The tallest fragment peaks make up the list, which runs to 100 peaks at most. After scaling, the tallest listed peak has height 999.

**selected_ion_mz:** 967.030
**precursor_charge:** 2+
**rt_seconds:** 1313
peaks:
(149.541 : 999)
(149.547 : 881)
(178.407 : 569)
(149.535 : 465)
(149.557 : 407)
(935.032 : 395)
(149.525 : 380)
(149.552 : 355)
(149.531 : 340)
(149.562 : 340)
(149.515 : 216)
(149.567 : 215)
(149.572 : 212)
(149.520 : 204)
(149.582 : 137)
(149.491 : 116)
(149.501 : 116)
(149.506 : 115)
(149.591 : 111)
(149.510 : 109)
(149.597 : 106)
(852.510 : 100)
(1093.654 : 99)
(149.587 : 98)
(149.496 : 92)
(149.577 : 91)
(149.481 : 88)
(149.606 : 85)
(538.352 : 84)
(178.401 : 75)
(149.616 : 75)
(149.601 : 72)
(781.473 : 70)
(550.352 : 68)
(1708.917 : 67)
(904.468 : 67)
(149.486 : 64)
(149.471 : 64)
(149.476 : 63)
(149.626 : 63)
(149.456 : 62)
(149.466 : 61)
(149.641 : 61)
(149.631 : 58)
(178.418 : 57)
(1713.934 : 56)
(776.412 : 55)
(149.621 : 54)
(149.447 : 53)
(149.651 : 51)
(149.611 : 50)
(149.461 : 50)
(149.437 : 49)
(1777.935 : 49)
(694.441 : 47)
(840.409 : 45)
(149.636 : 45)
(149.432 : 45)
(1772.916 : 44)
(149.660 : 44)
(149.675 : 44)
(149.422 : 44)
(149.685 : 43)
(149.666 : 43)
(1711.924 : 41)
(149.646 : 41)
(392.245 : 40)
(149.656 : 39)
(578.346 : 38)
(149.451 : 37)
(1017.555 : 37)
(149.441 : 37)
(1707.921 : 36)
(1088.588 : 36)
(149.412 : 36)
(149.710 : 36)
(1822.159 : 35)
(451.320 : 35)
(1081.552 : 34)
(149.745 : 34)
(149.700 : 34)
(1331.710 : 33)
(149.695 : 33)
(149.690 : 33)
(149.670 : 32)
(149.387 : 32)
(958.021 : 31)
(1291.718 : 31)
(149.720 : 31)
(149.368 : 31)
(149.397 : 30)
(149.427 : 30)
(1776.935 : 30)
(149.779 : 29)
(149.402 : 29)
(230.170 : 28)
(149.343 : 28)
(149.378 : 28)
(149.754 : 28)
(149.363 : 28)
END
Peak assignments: {"y1": 451.320, "y2": 538.352, "y4": 694.441, "y5": 781.473, "y6": 852.510, "y9": 1093.654, "b1": 392.245, "b3": 578.346, "b5": 840.409, "b8": 1081.552, "y11-CH4SO": 1291.718, "b5-CH4SO": 776.412, "b7-CH4SO": 904.468, "b8-CH4SO": 1017.555, "b9-CH4SO": 1088.588, "b12-CH4SO": 1331.710, "a3": 550.352, "precursor-CH4SO^2": 935.032, "precursor-H2O^2": 958.021}
Plausible peptides:
#1 (tmtpro)-SSVM(ox)DGAIASGVSK(tmtpro) (fairly confident)
Chemical formula: C69[13C]14H143N17[15N]4O28S
Share of listed intensity explained: 13%
Bond coverage: 8 of 13
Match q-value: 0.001
Taxon: Homo sapiens
Observed mass: 1932.045 Da

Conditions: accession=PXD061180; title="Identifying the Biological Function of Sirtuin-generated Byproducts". The sample material stems from Homo sapiens. Sample details: strain: HCT116; material: cell lysate; extract: soluble fraction after 48-58 °C heat gradient; multiplexed treatments: water control, O-acetyl-ADP-ribose, ADP-ribose, nicotinamide, NAD, AMP (1 mM each). Proteolysis: trypsin. MS instrument: Orbitrap Fusion Lumos | fragmentation: HCD.